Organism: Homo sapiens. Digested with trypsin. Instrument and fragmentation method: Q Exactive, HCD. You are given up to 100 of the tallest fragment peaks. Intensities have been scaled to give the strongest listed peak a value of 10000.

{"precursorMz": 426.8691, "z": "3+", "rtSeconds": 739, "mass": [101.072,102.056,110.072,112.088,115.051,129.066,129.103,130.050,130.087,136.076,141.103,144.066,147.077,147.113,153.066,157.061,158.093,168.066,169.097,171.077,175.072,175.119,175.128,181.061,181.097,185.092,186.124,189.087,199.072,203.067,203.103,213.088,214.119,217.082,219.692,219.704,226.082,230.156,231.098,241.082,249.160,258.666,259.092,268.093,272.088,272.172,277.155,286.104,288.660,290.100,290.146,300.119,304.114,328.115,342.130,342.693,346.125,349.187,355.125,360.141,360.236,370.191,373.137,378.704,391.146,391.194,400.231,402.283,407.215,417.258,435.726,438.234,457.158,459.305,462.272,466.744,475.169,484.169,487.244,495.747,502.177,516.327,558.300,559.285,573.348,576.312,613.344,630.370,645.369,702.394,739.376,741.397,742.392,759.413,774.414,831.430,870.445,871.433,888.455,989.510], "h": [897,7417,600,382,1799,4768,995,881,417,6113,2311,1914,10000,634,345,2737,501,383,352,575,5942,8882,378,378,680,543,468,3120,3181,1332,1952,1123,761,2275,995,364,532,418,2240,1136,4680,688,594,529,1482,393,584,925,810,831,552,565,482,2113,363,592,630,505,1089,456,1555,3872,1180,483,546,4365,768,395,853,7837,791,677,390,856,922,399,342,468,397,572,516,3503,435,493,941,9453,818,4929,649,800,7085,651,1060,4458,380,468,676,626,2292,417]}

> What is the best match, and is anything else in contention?
1) SSDTEENVK[+114.0429]R - almost certain, 99%

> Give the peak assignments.
102.056 immonium E, 112.088 immonium R-NH3, 147.077 a2+, 157.061 b2-H2O+, 158.093 y1-NH3+, 175.072 b2+, 175.119 y1+, 258.666 y3++, 272.088 b3-H2O+, 286.104 int(SDT-H2O), 290.100 b3+, 304.114 int(SDT), 328.115 int(DTE-H2O), 342.130 int(TEE-H2O), 346.125 int(DTE), 360.141 int(TEE), 373.137 b4-H2O+, 391.146 b4+, 400.231 y2-NH3+, 417.258 y2+, 435.726 y6-H2O++, 475.169 int(DTEE), 502.177 b5-H2O+, 516.327 y3+, 613.344 y4-NH3+, 630.370 y4+, 741.397 y5-H2O+, 742.392 y5-NH3+, 759.413 y5+, 870.445 y6-H2O+, 871.433 y6-NH3+, 888.455 y6+, 989.510 y7+

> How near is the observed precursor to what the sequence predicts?
Calculated m/z 426.8689 implies an error of +0.5 ppm.

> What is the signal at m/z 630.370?
m/z 630.370, ion y4+, the last 4 residues (NVKR), charge 1+.